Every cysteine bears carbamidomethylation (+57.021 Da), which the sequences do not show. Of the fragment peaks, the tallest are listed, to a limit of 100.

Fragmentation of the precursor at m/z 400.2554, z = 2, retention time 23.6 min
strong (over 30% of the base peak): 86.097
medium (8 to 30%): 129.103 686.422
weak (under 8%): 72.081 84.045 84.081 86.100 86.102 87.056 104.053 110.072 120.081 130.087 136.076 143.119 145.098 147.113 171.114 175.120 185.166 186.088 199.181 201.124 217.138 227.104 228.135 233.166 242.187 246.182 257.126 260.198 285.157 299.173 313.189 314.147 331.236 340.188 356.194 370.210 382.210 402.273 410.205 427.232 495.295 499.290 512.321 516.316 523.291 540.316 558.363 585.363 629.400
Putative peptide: IGLNAALK (0.99)
Mods: none
Chemical formula: C36H66N10O10
Calculated monoisotopic mass: 798.4963 Da
Precursor mass error: -0.1 ppm
Explained intensity: 78%
Bond coverage: 7 of 7
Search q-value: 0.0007
Neutral mass: 798.496 Da
Order not shown by the fragments: none
Annotation: imm. K-17 at 84.081, imm. L/I at 86.097, imm. N at 87.056, y1-18 at 129.103, y1-17 at 130.087, a2 at 143.119, y1 at 147.113, b2 at 171.114, int NA at 186.088, int LN at 228.135, y2-18 at 242.187, int NAA at 257.126, y2 at 260.198, int GLN at 285.157, int LNA at 299.173, y3 at 331.236, int GLNA at 356.194, int LNAA at 370.210, y4 at 402.273, y5-17 at 499.290, a6 at 512.321, y5 at 516.316, b6-17 at 523.291, b6 at 540.316, y6 at 629.400, y7 at 686.422

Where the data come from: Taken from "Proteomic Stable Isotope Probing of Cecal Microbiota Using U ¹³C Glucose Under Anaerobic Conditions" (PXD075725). The digestion used trypsin. Fragment spectra were generated by HCD and measured on Orbitrap Fusion Lumos.